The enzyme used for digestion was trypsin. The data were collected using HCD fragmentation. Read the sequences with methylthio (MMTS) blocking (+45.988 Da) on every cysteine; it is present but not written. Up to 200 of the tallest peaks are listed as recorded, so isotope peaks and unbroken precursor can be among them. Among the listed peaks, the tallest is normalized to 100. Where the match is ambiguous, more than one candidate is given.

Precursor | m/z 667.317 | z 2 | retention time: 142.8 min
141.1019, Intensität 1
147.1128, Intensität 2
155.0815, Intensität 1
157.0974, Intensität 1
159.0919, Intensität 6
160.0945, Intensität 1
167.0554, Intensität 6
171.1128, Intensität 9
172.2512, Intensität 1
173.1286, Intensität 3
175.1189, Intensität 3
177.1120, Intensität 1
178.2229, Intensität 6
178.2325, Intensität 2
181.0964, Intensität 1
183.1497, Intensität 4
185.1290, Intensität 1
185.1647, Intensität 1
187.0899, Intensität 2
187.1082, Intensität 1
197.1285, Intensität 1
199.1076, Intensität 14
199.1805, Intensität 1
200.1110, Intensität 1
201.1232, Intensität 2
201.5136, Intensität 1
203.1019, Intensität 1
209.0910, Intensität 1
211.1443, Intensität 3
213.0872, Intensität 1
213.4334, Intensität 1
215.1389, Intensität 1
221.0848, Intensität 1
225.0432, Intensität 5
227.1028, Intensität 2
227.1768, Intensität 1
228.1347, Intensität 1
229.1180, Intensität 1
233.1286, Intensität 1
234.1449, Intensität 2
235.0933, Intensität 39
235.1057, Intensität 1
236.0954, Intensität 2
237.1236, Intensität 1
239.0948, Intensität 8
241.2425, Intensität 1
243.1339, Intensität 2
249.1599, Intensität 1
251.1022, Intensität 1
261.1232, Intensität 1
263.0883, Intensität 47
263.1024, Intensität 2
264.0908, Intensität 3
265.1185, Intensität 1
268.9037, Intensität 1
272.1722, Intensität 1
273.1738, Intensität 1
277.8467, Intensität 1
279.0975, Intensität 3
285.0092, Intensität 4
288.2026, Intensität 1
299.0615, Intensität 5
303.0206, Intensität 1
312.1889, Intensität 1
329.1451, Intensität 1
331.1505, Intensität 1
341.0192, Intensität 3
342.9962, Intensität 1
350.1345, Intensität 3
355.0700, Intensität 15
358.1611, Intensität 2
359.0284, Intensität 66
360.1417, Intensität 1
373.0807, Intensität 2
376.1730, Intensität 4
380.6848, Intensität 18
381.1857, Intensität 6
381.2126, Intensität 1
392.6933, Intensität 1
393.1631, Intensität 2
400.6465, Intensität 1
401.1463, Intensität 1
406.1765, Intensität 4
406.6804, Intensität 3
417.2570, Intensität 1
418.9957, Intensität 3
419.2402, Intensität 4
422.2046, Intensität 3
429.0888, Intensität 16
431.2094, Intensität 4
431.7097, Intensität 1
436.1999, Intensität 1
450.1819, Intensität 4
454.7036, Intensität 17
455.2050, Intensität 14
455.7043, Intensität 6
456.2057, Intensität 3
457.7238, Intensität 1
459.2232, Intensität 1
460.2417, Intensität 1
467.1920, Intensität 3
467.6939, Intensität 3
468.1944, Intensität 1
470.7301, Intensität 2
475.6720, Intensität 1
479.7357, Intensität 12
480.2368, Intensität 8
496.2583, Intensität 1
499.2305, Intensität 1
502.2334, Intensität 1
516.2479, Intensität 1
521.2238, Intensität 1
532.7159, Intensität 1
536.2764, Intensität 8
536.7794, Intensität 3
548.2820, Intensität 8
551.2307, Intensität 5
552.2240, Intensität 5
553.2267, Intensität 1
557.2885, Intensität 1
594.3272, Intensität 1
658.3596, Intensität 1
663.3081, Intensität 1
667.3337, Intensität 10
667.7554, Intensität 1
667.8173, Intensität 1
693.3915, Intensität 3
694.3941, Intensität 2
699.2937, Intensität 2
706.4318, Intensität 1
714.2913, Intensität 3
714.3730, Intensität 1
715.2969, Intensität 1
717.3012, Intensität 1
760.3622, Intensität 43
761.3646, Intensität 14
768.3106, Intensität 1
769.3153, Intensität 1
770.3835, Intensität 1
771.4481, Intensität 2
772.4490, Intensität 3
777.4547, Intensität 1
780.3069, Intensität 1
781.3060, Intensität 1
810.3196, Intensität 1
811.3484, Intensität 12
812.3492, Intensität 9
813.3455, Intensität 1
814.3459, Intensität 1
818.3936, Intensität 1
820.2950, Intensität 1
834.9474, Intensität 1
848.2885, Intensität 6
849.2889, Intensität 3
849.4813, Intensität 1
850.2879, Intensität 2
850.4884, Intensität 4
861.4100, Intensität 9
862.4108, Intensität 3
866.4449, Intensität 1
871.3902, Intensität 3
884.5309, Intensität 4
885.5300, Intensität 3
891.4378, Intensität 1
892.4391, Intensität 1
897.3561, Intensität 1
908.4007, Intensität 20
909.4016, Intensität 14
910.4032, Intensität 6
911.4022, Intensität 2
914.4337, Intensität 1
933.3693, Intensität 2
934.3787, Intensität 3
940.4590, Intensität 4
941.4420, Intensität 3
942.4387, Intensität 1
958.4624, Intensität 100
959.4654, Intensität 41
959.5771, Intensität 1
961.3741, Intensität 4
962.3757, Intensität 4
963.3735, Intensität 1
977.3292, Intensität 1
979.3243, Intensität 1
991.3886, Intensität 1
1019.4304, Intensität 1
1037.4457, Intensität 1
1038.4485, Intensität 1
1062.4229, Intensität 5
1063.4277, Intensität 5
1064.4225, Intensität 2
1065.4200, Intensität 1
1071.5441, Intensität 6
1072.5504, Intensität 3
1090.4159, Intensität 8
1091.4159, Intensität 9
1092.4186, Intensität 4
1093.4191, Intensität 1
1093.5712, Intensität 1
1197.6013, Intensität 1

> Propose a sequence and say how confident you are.
CLLPTPDEFPR, 0.99

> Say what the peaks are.
171.1128 PT-CO internal, 175.1189 y1, 181.0964 PT-H2O internal, 183.1497 LP-CO internal, 199.1076 PT internal, 199.1805 LL-CO internal, 200.1110 PT internal isotope, 211.1443 LP internal, 213.0872 PD internal, 227.1768 LL internal, 235.0933 a2, 236.0954 a2 isotope, 263.0883 b2, 264.0908 b2 isotope, 272.1722 y2, 312.1889 LPT internal, 358.1611 b3-H2O, 376.1730 b3, 380.6848 y6++, 381.1857 y6++ isotope, 419.2402 y3, 422.2046 y7-H2O++, 431.2094 y7++, 431.7097 y7++ isotope, 470.7301 y8-H2O++, 479.7357 y8++, 480.2368 y8++ isotope, 536.2764 y9++, 536.7794 y9++ isotope, 548.2820 y4, 663.3081 y5, 760.3622 y6, 761.3646 y6 isotope, 861.4100 y7, 862.4108 y7 isotope, 940.4590 y8-H2O, 941.4420 y8-NH3, 942.4387 y8-NH3 isotope, 958.4624 y8, 959.4654 y8 isotope, 1071.5441 y9, 1072.5504 y9 isotope
Probably mixed in: DYAVILNQLGAR [z=2] - 279.0975 b2, 350.1345 b3, 658.3596 y6, 771.4481 y7, 884.5309 y8